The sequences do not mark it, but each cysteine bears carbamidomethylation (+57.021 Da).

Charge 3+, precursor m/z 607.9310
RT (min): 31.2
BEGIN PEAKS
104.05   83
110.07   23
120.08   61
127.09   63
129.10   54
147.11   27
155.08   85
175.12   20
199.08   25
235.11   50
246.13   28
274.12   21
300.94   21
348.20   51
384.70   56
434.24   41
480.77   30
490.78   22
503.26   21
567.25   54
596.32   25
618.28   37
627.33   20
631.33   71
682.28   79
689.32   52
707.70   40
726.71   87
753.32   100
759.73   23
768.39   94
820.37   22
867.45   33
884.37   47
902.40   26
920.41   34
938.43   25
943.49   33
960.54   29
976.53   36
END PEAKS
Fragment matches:
y1: 147.11
y5: 567.25
y6: 682.28
y7: 753.32
y8: 884.37
b8: 938.43
y1-H2O: 129.10
y5-CH4SO: 503.26
y6-CH4SO: 618.28
y7-CH4SO: 689.32
b2-H2O: 199.08
b8-H2O: 920.41
imm. M: 104.05
imm. F: 120.08
Ranked matches:
#1 ESFEKDTTMADGM[Oxidation]SEK (fairly high)
Mods: oxidation on M13
Molecular formula: C73H116N18O32S2
Calculated mass: 1820.7444 Da
Intensity explained: 40%
Bonds covered: 5 of 15
Protein: ABC transporter permease (BTBSAS_50134, A0A1D2LMK8)
Taxon: Brochothrix thermosphacta
Precursor neutral mass: 1820.771 Da
Residues the ladder does not order: E1-T8, G12-E15

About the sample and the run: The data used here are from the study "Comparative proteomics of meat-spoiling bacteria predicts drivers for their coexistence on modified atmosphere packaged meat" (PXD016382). Recorded for this sample: material: bacterial cells; medium: meat simulation medium; time: exponential growth phase. Digestion enzyme: trypsin. The fragmentation method was HCD, and the measurements were made on Q Exactive HF-X.